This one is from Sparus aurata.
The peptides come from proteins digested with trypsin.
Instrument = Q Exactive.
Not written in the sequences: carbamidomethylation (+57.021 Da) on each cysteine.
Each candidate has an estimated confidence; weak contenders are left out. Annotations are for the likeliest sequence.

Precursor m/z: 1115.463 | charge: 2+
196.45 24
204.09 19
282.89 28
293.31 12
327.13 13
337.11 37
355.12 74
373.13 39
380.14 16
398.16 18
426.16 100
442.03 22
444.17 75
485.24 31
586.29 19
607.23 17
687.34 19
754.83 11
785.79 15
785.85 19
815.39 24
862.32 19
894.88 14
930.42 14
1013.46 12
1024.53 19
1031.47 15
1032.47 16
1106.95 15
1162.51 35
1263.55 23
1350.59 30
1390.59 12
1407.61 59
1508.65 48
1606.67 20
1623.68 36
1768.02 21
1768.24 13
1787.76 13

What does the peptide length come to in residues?
Residue count: 21.

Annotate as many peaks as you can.
485.24 = y4, 586.29 = y5, 687.34 = y6, 815.39 = y7, 930.42 = y8, 1031.47 = y9, 1162.51 = y10, 1263.55 = y11, 1350.59 = y12, 1407.61 = y13, 1508.65 = y14, 754.83 = y14^2+, 1623.68 = y15, 373.13 = b4, 444.17 = b5, 607.23 = b6, 1013.46 = y9-H2O, 1390.59 = y13-NH3, 1606.67 = y15-NH3, 355.12 = b4-H2O, 426.16 = b5-H2O, 862.32 = b9-H2O, 1106.95 = precursor-NH3^2+, 380.14 = YDT internal, 1032.47 = y9 13C

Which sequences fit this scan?
1. (-17.03)-QSSSAYDTGSTMTDQTTSNHK (confidence 0.99)